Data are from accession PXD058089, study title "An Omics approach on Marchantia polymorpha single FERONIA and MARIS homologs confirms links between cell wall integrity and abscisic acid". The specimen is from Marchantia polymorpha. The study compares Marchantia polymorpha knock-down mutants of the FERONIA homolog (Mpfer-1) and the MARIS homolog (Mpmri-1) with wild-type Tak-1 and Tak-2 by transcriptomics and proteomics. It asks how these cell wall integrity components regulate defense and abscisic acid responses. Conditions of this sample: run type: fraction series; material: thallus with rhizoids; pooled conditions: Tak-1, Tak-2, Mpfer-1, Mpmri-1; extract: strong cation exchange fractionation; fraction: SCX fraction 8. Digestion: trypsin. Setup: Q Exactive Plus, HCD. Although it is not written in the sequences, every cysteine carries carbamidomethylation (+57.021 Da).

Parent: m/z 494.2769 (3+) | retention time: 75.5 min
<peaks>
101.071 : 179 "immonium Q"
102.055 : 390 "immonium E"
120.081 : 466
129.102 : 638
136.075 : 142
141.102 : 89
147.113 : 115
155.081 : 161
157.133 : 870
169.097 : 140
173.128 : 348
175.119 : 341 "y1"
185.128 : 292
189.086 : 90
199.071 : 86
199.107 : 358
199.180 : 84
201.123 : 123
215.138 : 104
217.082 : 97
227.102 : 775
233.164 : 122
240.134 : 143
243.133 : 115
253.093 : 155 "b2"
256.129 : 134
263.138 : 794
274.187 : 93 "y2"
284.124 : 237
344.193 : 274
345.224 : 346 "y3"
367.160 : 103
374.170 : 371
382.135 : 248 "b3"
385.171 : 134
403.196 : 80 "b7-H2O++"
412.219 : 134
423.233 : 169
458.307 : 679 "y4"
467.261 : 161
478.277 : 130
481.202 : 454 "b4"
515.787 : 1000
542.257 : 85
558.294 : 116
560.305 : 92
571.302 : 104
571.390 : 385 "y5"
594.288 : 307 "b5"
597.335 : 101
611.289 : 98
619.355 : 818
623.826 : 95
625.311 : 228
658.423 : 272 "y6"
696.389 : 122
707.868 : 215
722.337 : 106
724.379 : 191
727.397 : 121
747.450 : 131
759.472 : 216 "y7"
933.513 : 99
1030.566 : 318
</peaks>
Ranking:
#1 DHEVLQTSLLAVR [0.99]
Modified residues: none
Calculated monoisotopic mass: 1479.8045 Da
Explained intensity: 26%
From protein: CG-1 domain-containing protein (AXG93_3016s1380, A0A176WCI9)
Taxon: Marchantia polymorpha
Precursor neutral mass: 1479.809 Da
Residues whose order the peaks leave open: D1-H2